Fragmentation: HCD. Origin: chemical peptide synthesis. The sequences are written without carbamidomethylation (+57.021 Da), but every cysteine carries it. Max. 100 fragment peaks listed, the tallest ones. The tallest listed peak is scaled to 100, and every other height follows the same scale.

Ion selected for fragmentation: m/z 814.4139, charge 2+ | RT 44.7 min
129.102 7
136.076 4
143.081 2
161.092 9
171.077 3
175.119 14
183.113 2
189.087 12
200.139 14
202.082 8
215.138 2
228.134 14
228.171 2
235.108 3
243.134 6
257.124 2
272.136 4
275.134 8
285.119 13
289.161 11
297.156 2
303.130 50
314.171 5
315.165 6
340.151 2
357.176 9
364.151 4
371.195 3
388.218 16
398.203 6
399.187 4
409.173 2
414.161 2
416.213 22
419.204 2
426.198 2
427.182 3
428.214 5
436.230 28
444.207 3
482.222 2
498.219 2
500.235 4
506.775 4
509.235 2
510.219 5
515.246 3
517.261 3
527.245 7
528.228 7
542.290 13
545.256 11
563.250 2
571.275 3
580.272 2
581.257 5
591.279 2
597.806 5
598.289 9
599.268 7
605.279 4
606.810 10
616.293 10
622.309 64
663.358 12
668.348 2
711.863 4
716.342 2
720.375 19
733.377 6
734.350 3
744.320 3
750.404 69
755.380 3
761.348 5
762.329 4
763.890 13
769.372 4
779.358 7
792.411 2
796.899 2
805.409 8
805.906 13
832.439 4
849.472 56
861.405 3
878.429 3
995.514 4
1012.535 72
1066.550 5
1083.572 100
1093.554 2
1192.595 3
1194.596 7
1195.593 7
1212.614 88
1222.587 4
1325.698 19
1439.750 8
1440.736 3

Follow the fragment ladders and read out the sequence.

For precursor m/z 814.4139 and charge 2+: neutral mass 1626.813 Da.

y-ion ladder, read starting at the C-terminus, from H2O plus a proton (19.018):
y1 175.119: +156.101 = R
y2 289.161: +114.042 = N
y3 436.230: +147.069 = F
y4 622.309: +186.079 = W
y5 750.404: +128.095 = K
y6 849.472: +99.068 = V
y7 1012.535: +163.063 = Y
y8 1083.572: +71.037 = A
y9 1212.614: +129.042 = E
y10 1325.698: +113.084 = L/I
y11 1439.750: +114.052 = N
From: last y ion; to: whole peptide (MH+); difference: 188.07 = maybe G + M, or S + T; order not shown

b ladder, starting at 1.007 for a proton, read from the N-terminus:
b2 189.087: +188.080 = maybe G + M, or S + T; order not shown
b3 303.130: +114.043 = N
b4 416.213: +113.083 = L/I
b5 545.256: +129.043 = E
b6 616.293: +71.037 = A
b7 779.358: +163.065 = Y
b8 878.429: +99.071 = V
b10 1192.595: +314.166 = maybe K + W; order not shown
Last b ion to whole peptide (MH+, less water): 417.21 = an unresolved gap

Sequence with mass gaps: <188.080>NLEAYVKWFNR. Any L could be I.

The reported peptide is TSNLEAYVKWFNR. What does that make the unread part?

Gap 188.080 -> TS (188.080)
Peptide mass: 1626.815 Da (calculated).

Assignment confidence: firm
Interpreted peaks: y1 +R = 175.119, y2 +N = 289.161, y3 +F = 436.230, y4 +W = 622.309, y5 +K = 750.404, y6 +V = 849.472, y7 +Y = 1012.535, y7++ = 506.775, y8 +A = 1083.572, y8++ = 542.290, y9 +E = 1212.614, y9++ = 606.810, y10 +L = 1325.698, y10++ = 663.358, y11 +N = 1439.750, y11++ = 720.375, y12++ +S = 763.890, b2 +TS = 189.087, b3 +N = 303.130, b4 +L = 416.213, b5 +E = 545.256, b6 +A = 616.293, b7 +Y = 779.358, b8 +V = 878.429, b10 +KW = 1192.595, y2-NH3 = 272.136, y3-NH3 = 419.204, y4-NH3 = 605.279, y5-NH3 = 733.377, y6-NH3 = 832.439, y7-NH3 = 995.514, y8-NH3 = 1066.550, y9-H2O = 1194.596, y9-NH3 = 1195.593, y9-H2O++ = 597.806, y11-NH3++ = 711.863, y12-NH3++ = 755.380, b2-H2O = 171.077, b3-H2O = 285.119, b4-H2O = 398.203, b4-NH3 = 399.187, b5-H2O = 527.245, b5-NH3 = 528.228, b6-NH3 = 599.268, b7-H2O = 761.348, b7-NH3 = 762.329, b8-NH3 = 861.405, a2 = 161.092, a3 = 275.134, a4 = 388.218, a5 = 517.261, precursor-H2O++ = 805.409, precursor-NH3++ = 805.906, int. NL-CO = 200.139, int. SN = 202.082, int. LE-CO = 215.138, int. NL = 228.134, int. VK = 228.171, int. AY = 235.108, int. LE = 243.134, int. SNL-H2O = 297.156, int. LEA = 314.171, int. SNL = 315.165, int. NLE = 357.176, int. EAY = 364.151, int. NLEA = 428.214, int. SNLE = 444.207, imm Y = 136.076